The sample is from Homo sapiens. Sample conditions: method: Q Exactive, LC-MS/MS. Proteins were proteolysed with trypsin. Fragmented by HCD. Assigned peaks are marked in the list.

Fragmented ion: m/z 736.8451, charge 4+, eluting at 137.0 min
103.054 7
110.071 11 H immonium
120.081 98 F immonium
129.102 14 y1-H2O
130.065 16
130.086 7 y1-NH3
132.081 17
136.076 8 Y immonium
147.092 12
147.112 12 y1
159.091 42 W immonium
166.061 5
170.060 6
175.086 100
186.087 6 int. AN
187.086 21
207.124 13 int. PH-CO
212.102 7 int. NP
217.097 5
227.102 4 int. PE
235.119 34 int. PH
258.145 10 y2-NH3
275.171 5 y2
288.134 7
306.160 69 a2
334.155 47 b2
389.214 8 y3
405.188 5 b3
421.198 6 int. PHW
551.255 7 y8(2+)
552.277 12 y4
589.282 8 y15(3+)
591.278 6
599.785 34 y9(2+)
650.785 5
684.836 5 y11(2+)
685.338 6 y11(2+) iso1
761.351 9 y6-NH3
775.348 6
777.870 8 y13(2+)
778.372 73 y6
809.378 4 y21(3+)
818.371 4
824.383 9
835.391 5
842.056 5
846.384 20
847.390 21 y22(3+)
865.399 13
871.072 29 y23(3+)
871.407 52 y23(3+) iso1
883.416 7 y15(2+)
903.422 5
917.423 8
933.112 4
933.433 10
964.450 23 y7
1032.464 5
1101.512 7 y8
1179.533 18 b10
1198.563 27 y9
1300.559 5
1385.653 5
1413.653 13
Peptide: FWANFARN[+0.9840]GNPNGEGLPHWPEYNQK
Conf.: 70%
Also possible: FWANFARNGN[+0.9840]PNGEGLPHWPEYNQK - 15%; FWAN[+0.9840]FARNGNPNGEGLPHWPEYNQK - 10%
The doubt is over which residue is modified.
Source protein: Liver carboxylesterase 1 (CES1, P23141)
Location: 499-523
Taxon: Homo sapiens